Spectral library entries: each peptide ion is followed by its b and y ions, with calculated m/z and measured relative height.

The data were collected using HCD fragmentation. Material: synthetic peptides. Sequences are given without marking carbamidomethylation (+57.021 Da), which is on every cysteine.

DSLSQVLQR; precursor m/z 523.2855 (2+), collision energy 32
175.119 12 y1
203.066 14 b2
303.178 13 y2
316.150 6 b3
322.198 1 y5 2+
365.714 1 y6 2+
403.182 5 b4
416.262 26 y3
422.256 1 y7 2+
515.330 31 y4
531.241 1 b5
630.309 2 b6
643.389 32 y5
730.421 100 y6
743.393 1 b7
843.505 15 y7
930.537 1 y8

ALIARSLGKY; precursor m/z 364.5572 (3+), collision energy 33
182.081 100 y1
185.128 65 b2
310.176 23 y2
362.211 4 y6 2+
367.198 13 y3
397.730 52 y7 2+
454.272 62 y8 2+
510.814 7 y9 2+
567.314 6 y5
723.415 14 y6
794.452 79 y7
907.536 11 y8

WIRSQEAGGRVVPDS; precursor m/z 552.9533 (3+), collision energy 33
106.050 26 y1
221.077 3 y2
318.130 42 y3
336.185 1 b5 2+
400.706 6 b6 2+
417.198 1 y4
436.225 1 b7 2+
456.272 2 b3
543.304 3 b4
571.297 34 b10 2+
620.831 41 b11 2+
670.365 100 b12 2+
671.362 23 b5
672.367 3 y6
679.345 22 y13 2+
729.389 4 y7
735.887 28 y14 2+
776.405 83 b14 2+
786.410 31 y8
800.405 12 b6
857.448 14 y9
871.442 2 b7
986.490 4 y10